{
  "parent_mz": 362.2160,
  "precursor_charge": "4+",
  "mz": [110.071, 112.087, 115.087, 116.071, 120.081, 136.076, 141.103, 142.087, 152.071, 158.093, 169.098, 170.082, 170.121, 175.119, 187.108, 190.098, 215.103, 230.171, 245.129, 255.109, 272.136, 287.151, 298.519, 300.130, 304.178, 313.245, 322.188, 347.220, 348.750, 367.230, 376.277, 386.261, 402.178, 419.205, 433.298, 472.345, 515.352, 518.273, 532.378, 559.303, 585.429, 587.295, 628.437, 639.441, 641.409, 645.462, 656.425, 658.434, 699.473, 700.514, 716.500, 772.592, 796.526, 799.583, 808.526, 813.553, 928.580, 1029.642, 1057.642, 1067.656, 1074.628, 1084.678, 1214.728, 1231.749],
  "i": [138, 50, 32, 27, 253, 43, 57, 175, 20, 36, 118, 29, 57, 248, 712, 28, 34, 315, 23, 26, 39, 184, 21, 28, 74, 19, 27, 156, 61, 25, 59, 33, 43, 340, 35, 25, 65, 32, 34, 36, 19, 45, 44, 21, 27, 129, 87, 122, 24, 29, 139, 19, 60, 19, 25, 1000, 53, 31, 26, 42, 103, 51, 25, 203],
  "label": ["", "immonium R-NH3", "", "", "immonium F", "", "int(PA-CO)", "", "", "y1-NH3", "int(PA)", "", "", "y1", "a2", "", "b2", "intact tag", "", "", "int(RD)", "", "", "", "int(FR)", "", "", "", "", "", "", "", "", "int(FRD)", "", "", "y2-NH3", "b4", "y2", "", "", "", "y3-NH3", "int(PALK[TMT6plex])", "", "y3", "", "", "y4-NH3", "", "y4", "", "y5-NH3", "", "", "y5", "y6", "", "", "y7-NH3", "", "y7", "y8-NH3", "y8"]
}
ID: DVFRDPALK[TMT6plex]R
Match confidence: 99%
Competing matches: none close
Chemical formula: C62[13C]4H109N18[15N]O17; Mass error: -0.3 ppm; Cleavages seen: 8 of 9; Protein: Large ribosomal subunit protein eL27 (RPL27, P61353); Neutral mass: 1444.835 Da; Stretches of unproven order: D1-V2

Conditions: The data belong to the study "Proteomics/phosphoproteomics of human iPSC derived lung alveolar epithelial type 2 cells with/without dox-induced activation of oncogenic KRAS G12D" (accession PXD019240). Organism of origin: Homo sapiens. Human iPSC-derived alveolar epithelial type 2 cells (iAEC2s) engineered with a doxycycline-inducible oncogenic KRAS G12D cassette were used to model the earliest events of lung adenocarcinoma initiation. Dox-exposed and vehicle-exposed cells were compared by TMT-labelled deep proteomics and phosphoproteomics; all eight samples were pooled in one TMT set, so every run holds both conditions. The sample: strain: iPSC line with NKX2-1 GFP and SFTPC tdTomato reporters; material: iPSC-derived alveolar epithelial type 2 cells; genotype: doxycycline-inducible KRAS G12D in AAVS1; extract: whole proteome; tmt mix: doxycycline vs vehicle. The enzyme used for digestion was trypsin. Note that the instrument was Q Exactive HF-X. The peak lists were processed by MaxQuant, which moves fragments of known charge to their 1+ m/z.